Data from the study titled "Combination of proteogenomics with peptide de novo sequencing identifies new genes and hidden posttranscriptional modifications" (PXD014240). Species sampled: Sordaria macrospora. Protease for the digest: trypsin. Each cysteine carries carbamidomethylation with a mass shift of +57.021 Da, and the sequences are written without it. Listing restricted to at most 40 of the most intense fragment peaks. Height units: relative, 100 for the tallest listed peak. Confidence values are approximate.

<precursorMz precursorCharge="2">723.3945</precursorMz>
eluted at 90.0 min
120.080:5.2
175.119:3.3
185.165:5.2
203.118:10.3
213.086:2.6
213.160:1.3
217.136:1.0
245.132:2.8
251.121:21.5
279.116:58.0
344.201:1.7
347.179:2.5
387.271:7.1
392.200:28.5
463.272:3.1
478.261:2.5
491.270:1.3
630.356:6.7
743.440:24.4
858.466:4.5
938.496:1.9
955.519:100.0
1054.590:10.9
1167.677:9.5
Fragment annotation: 120.080 -> imm F, 175.119 -> y1, 185.165 -> LV-CO internal, 213.086 -> PD internal, 213.160 -> LV internal, 217.136 -> ML-CO internal, 245.132 -> ML internal, 251.121 -> a2, 279.116 -> b2, 344.201 -> MLV internal, 387.271 -> y3, 392.200 -> b3, 463.272 -> a4, 478.261 -> y9(2+), 491.270 -> b4, 630.356 -> y6, 743.440 -> y7, 858.466 -> y8, 938.496 -> y9-NH3, 955.519 -> y9, 1054.590 -> y10, 1167.677 -> y11
Potential peptides:
1. FMLVPDLGADLVR (confident, 99%)
Molecular formula: C66H108N16O18S; Monoisotopic mass: 1444.7748 Da; Intensity explained: 96%; Protein: 6-phosphogluconolactonase (SMACR_07732, A0A8S8ZMK4); Position in protein: 176-188; Precursor neutral mass: 1444.774 Da